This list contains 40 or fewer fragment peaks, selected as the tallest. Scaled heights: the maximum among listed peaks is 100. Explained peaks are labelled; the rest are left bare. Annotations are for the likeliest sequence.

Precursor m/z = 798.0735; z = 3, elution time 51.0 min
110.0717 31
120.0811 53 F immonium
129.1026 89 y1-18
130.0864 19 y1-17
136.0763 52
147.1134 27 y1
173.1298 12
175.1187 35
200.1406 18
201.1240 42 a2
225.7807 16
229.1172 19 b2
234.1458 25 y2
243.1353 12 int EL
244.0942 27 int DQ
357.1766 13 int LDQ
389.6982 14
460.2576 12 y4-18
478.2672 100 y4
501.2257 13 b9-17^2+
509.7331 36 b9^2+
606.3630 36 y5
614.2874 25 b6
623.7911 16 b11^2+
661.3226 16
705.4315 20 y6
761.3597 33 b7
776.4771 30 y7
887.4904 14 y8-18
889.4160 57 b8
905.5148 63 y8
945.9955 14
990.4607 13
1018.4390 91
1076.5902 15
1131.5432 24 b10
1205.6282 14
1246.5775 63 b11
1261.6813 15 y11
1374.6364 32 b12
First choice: DLGRGDFQELDQIEAVKPFSK
Est. probability: 0.99
Error: -3.5 ppm; Explained intensity: 73%; Backbone bonds with an ion: 15 of 20; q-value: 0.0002; Residues whose order the peaks leave open: D1-L2, G3-D6, P18-F19

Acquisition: The peptides come from proteins digested with trypsin. The experiment used HCD for fragmentation.